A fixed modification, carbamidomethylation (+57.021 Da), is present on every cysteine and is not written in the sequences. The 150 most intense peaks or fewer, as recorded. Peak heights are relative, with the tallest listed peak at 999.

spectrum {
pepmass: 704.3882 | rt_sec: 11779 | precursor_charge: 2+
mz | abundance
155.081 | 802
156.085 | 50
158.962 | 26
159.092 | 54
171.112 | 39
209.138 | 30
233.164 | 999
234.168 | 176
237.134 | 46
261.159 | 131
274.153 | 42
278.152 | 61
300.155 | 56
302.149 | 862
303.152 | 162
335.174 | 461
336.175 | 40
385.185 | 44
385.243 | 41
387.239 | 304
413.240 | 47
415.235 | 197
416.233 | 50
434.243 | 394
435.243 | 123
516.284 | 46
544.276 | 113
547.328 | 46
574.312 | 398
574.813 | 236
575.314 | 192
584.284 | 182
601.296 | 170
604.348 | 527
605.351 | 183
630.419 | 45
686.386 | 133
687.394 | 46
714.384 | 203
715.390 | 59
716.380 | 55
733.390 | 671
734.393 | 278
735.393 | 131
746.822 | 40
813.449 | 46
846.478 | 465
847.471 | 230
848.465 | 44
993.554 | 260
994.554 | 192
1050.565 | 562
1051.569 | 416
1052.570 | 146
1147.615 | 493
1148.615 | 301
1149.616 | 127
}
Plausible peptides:
  FIPGFIEGIVGMK, secure
Mods: none
Calculated mass: 1406.7632 Da
Fragment matches: 278.15 -> y2, 335.17 -> y3, 434.24 -> y4, 547.33 -> y5, 604.35 -> y6, 733.39 -> y7, 846.48 -> y8, 1050.57 -> y10, 1147.62 -> y11, 574.31 -> y11 2+, 261.16 -> b2, 415.24 -> b4, 416.23 -> y4-H2O, 233.16 -> a2, 387.24 -> a4, 155.08 -> internal PG, 171.11 -> internal GI, 300.16 -> internal IEG, 302.15 -> internal PGF, 413.24 -> internal IEGI, 544.28 -> internal PGFIE, 601.30 -> internal PGFIEG, 156.09 -> internal PG 13C, 234.17 -> a2 13C, 303.15 -> internal PGF 13C, 336.18 -> y3 13C, 435.24 -> y4 13C, 574.81 -> y11 2+ 13C, 575.31 -> y11 2+ 13C2, 605.35 -> y6 13C, 734.39 -> y7 13C, 735.39 -> y7 13C2, 1051.57 -> y10 13C, 1052.57 -> y10 13C2, 1148.62 -> y11 13C, 1149.62 -> y11 13C2

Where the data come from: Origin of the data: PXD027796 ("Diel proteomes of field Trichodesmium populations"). Field populations of the nitrogen-fixing cyanobacterium Trichodesmium were sampled over a diel cycle in the subtropical Atlantic to follow day-night oscillations of the proteome. Colonies were collected in biological triplicate at several time points, and the study asks how photosynthesis and nitrogen fixation can occur together during the day. Sample details: organism: Trichodesmium; material: colonies of mixed morphology; setting: open ocean surface, subtropical Atlantic; extract: SDS protein extract, tryptic digest. For digestion, trypsin was used. Acquired on Q Exactive HF.